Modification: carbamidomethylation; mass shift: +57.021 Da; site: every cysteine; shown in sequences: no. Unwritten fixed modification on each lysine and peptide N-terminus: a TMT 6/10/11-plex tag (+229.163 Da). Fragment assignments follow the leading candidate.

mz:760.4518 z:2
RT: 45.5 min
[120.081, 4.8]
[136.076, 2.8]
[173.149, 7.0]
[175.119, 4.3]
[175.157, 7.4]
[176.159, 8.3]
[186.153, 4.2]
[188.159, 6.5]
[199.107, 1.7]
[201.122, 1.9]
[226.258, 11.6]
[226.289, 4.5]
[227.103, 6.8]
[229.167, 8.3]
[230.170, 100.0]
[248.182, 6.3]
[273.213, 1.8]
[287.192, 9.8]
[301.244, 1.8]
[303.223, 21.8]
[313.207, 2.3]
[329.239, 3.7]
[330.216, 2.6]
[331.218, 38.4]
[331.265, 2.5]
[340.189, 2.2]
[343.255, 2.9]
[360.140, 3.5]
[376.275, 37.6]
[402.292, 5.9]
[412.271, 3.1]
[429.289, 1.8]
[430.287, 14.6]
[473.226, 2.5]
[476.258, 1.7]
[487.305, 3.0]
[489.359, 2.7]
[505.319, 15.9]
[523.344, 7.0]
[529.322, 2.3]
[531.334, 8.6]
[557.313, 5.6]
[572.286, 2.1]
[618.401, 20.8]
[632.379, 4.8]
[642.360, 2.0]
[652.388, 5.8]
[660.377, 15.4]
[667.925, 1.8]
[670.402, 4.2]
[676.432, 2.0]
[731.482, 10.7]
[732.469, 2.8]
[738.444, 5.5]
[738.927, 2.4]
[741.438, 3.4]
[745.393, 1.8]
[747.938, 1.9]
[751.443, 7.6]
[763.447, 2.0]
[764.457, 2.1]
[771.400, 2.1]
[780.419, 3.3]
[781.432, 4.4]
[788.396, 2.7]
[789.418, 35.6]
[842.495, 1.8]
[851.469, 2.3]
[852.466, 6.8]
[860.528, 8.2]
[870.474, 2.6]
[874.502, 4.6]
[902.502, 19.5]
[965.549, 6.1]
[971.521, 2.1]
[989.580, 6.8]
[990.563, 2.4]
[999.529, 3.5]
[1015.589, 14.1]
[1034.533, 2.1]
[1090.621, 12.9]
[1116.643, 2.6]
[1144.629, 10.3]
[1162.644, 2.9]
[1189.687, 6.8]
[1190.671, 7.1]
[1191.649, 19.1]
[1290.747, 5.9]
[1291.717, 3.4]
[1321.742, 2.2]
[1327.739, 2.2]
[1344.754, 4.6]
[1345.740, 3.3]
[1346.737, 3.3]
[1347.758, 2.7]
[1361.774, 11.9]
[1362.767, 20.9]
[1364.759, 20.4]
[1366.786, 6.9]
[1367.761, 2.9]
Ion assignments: 376.275 (y1+), 505.319 (y2+), 618.401 (y3+), 731.482 (y4+), 860.528 (y5+), 1090.621 (y7+), 1189.687 (y8+), 331.218 (b1+), 430.287 (b2+), 531.334 (b3+), 660.377 (b4+), 789.418 (b5+), 902.502 (b6+), 1015.589 (b7+), 1144.629 (b8+), 487.305 (y2-H2O+), 412.271 (b2-H2O+), 642.360 (b4-H2O+), 303.223 (a1+), 402.292 (a2+), 632.379 (a4+), 874.502 (a6+), 751.443 (prec-H2O++), 201.122 (int. VT), 360.140 (int. TEE), 473.226 (int. TEEI), 230.170 (intact tag)
Putative peptide: TVTEEILEK - secure, 99%
PTMs: only the fixed ones
Elemental formula: C62[13C]8H120N12[15N]2O22
Monoisotopic mass: 1518.8911 Da
Precursor error: -1.3 ppm
Bond coverage: 8 of 8
Observed mass: 1518.889 Da

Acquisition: The sample material stems from Homo sapiens. Conditions of this sample: strain: SaOS-2; material: osteosarcoma cells; tmt mix: MST4 overexpression and empty vector control, three replicates each. The digest was prepared with trypsin. Fragmentation by HCD; spectra measured on Orbitrap Fusion.